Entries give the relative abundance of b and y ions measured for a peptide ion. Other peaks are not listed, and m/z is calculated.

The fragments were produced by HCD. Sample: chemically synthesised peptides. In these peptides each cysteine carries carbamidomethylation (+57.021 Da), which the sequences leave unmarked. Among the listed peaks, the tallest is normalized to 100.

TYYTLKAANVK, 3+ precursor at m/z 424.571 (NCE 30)
mass=147.113;height=61 [y1] / mass=246.181;height=8 [y2]
mass=265.118;height=20 [b2] / mass=422.766;height=36 [y8²⁺]
mass=431.261;height=7 [y4] / mass=502.298;height=30 [y5]
mass=504.298;height=100 [y9²⁺] / mass=585.830;height=40 [y10²⁺]
mass=630.393;height=20 [y6] / mass=743.477;height=15 [y7]
mass=844.525;height=11 [y8]

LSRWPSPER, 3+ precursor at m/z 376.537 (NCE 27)
mass=175.119;height=13 [y1] / mass=179.116;height=1 [b3²⁺]
mass=201.111;height=6 [y3²⁺] / mass=272.156;height=2 [b4²⁺]
mass=293.153;height=2 [y5²⁺] / mass=304.162;height=3 [y2]
mass=320.682;height=5 [b5²⁺] / mass=357.224;height=6 [b3]
mass=364.198;height=3 [b6²⁺] / mass=386.193;height=1 [y6²⁺]
mass=401.214;height=46 [y3] / mass=464.243;height=11 [y7²⁺]
mass=488.246;height=11 [y4] / mass=507.759;height=100 [y8²⁺]
mass=543.304;height=9 [b4] / mass=585.299;height=9 [y5]
mass=727.389;height=2 [b6] / mass=771.378;height=3 [y6]

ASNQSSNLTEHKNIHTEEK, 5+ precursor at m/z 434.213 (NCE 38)
mass=147.113;height=100 [y1] / mass=159.076;height=38 [b2]
mass=203.103;height=33 [y3²⁺] / mass=276.155;height=57 [y2]
mass=379.200;height=16 [y9³⁺] / mass=401.178;height=20 [b4]
mass=405.198;height=23 [y3] / mass=488.210;height=13 [b5]
mass=499.767;height=17 [y8²⁺] / mass=506.246;height=92 [y4]
mass=568.296;height=59 [y9²⁺] / mass=643.305;height=72 [y5]
mass=683.341;height=32 [y11²⁺] / mass=870.432;height=34 [y7]
mass=998.527;height=28 [y8]

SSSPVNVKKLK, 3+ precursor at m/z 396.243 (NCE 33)
mass=147.113;height=38 [y1] / mass=175.071;height=51 [b2]
mass=260.197;height=26 [y2] / mass=308.231;height=3 [y5²⁺]
mass=365.253;height=10 [y6²⁺] / mass=388.292;height=37 [y3]
mass=414.787;height=21 [y7²⁺] / mass=463.313;height=100 [y8²⁺]
mass=506.829;height=30 [y9²⁺] / mass=516.387;height=33 [y4]
mass=550.345;height=5 [y10²⁺] / mass=615.455;height=25 [y5]
mass=729.498;height=91 [y6] / mass=828.567;height=49 [y7]
mass=925.619;height=15 [y8]

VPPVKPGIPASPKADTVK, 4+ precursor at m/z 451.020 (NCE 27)
mass=147.113;height=9 [y1] / mass=197.128;height=21 [b2]
mass=338.526;height=5 [y10³⁺] / mass=347.229;height=2 [y3]
mass=379.724;height=6 [y7²⁺] / mass=427.578;height=2 [y13³⁺]
mass=470.277;height=11 [y14³⁺] / mass=507.285;height=22 [y10²⁺]
mass=533.293;height=2 [y5] / mass=535.651;height=100 [y16³⁺]
mass=568.001;height=51 [y17³⁺] / mass=640.864;height=37 [y13²⁺]
mass=704.912;height=15 [y14²⁺] / mass=754.446;height=1 [y15²⁺]
mass=758.441;height=3 [y7] / mass=802.972;height=2 [y16²⁺]
mass=845.473;height=2 [y8] / mass=1013.563;height=5 [y10]